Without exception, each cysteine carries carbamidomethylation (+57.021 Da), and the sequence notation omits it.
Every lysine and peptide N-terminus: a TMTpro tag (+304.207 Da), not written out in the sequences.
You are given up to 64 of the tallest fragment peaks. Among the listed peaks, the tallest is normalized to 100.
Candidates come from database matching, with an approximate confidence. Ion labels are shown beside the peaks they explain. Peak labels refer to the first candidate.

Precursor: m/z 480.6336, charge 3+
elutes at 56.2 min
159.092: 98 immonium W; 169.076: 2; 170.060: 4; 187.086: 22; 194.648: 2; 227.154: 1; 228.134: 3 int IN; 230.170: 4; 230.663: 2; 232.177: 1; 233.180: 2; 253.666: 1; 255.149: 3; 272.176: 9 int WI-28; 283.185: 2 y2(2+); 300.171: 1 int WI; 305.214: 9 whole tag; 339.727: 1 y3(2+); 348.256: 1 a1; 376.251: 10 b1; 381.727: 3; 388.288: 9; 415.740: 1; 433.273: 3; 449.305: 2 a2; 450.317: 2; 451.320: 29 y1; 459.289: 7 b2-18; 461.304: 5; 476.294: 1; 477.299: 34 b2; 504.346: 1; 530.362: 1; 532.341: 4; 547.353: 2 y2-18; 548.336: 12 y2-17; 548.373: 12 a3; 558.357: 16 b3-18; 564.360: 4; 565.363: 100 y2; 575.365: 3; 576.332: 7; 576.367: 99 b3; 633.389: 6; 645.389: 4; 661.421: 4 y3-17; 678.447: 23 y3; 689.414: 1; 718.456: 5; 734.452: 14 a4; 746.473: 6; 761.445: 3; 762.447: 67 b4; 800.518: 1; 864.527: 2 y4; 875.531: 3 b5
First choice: ATVWINK
Certainty: 99%
Alternative assignments: -
Modifications: only the fixed ones
Molecular formula: C55[13C]14H112N12[15N]4O16
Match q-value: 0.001
Source protein: N-acylneuraminate-9-phosphatase (Nanp, Q9CPT3)
Location: 205-211
Observed mass: 1438.879 Da
Residues whose order the peaks leave open: none

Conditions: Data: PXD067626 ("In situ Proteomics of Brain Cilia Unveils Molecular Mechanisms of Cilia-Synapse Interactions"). This one is from Mus musculus. The sample: extract: streptavidin-enriched biotinylated proteins; fraction: fraction 11. Peptides were produced with trypsin as the protease. The experiment used HCD for fragmentation.